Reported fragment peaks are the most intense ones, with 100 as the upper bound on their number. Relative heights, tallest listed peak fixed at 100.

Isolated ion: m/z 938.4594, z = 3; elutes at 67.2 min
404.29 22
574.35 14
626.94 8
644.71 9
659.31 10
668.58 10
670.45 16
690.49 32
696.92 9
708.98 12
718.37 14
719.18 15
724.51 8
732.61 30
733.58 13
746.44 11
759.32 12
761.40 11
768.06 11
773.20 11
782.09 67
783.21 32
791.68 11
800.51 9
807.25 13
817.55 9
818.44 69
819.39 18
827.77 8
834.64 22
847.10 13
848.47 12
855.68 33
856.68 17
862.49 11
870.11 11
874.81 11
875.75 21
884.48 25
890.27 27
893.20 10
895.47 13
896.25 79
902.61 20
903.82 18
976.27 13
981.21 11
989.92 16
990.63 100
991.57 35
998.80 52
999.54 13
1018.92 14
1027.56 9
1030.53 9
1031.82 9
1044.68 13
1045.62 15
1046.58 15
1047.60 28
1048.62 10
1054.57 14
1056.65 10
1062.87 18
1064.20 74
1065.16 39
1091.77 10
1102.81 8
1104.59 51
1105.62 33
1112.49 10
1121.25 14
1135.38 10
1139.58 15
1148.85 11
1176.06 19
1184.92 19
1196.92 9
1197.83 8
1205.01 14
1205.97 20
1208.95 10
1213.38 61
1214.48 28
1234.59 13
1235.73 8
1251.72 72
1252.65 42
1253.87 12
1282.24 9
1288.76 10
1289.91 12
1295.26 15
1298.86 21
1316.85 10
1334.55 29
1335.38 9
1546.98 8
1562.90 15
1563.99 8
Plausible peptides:
#1 AGPYGQIFRPDNFVFGQTGAGNN[Deamidated]WAK (prob. 0.55)
#2 AGPYGQIFRPDNFVFGQTGAGN[Deamidated]NWAK (prob. 0.45)
Fragment annotation (best match): 404.29: y3, 574.35: b6, 670.45: b7-NH3, 690.49: y6, 732.61: b13^2+, 761.40: y7, 782.09: b14^2+, 800.51: y8-H2O, 818.44: y8, 819.39: y8 isotope, 855.68: b15^2+, 896.25: y24^3+, 990.63: b9 or y18^2+, 998.80: b18^2+, 1030.53: y10-NH3, 1047.60: y10, 1048.62: y10 isotope, 1062.87: b20^2+, 1064.20: y19^2+, 1104.59: y11, 1105.62: y11 isotope, 1184.92: y21^2+, 1213.38: y22^2+, 1251.72: y12, 1252.65: y12 isotope, 1288.76: a12, 1298.86: b24^2+, 1562.90: b14, 1563.99: b14 isotope

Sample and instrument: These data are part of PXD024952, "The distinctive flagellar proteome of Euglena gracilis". Origin (species): Euglena gracilis. Conditions of this sample: strain: Z1; medium: Hutner's medium; material: flagellar fraction. The sample was digested using trypsin. Instrument: LTQ Orbitrap Velos; fragmentation: CID. The fragment scans are low resolution (about ±0.5 m/z).